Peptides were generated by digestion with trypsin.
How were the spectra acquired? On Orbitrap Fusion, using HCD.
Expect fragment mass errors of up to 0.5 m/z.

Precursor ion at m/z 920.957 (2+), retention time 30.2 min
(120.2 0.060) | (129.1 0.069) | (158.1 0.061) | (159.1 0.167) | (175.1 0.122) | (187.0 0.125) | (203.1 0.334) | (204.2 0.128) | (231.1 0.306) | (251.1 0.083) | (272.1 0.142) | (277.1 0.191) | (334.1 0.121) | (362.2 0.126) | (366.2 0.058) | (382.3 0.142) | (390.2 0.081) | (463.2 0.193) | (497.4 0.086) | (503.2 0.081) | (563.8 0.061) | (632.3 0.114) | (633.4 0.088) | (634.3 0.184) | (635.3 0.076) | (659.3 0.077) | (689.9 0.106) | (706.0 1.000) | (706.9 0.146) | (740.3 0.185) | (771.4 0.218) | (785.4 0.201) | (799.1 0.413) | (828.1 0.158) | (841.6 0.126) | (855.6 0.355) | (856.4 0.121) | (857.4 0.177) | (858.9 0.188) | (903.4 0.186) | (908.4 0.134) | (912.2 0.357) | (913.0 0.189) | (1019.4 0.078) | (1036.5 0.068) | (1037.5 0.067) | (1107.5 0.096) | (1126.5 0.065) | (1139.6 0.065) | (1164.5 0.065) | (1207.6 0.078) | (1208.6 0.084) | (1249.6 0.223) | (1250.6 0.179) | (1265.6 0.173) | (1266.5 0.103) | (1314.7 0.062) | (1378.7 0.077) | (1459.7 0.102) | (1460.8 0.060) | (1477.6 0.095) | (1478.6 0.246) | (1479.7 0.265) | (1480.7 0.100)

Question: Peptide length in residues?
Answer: 15 amino acid residues.

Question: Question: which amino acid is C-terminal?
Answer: Leucine or isoleucine, written L/I.

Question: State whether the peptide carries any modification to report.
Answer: No, nothing to report.

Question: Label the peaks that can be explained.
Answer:
mz,ion
120.2,imm. F
159.1,a2
187.0,b2
334.1,b3
382.3,y3
463.2,b4
497.4,y4
634.3,y5
635.3,y5+i
659.3,b6-H2O
689.9,y11(2+)
771.4,y6
799.1,b13(2+)
828.1,y13(2+)
855.6,b14(2+)
908.4,y7
912.2,prec-H2O(2+)
1019.4,y8-NH3
1036.5,y8
1164.5,y9
1207.6,b10
1265.6,y10
1266.5,y10+i
1378.7,y11
1459.7,b12
1460.8,b12+i

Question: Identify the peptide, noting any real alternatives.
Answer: SVFELTQQHHHDHLI (high, 99%)

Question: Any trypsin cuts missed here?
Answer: No site was missed.

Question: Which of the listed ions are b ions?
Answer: b2, b3, b4, b10, b12, b13 and b14.

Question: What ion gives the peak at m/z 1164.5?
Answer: That's y9 at m/z 1164.5, in other words the last 9 residues (QQHHHDHLI), charge 1+.